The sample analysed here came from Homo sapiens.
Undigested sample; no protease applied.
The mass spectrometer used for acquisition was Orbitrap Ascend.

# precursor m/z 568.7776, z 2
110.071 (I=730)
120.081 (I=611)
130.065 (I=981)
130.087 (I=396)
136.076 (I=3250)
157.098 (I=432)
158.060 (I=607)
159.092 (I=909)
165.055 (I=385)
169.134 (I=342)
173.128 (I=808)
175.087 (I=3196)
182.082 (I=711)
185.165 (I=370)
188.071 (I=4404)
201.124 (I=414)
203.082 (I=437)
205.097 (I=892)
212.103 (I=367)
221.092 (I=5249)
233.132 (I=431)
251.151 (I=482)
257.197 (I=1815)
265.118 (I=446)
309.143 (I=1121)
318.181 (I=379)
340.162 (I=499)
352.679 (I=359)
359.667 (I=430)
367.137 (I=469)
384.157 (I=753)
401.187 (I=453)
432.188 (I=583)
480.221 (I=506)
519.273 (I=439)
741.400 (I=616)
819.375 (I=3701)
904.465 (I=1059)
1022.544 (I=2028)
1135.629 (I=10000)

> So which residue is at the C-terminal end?
Tryptophan, symbol W.

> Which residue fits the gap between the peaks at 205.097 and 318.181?
Measured gap 113.084 versus residue mass 113.084: a match to leucine or isoleucine (L/I).

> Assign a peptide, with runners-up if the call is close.
TTHLHNDLW
P(correct): 0.95

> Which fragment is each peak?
{"110.071": "H immonium", "159.092": "W immonium", "205.097": "y1+", "318.181": "y2+", "340.162": "b3+", "352.679": "b6++", "401.187": "b7-H2O++", "819.375": "b7+"}

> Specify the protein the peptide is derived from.
Procollagen-lysine,2-oxoglutarate 5-dioxygenase 1 (PLOD1, Q02809), residues 513 to 521.

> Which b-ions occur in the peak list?
b3, b6 and b7.

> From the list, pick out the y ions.
y1 and y2.

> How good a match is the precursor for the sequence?
The theoretical m/z is 568.7778, which gives an error of -0.4 ppm.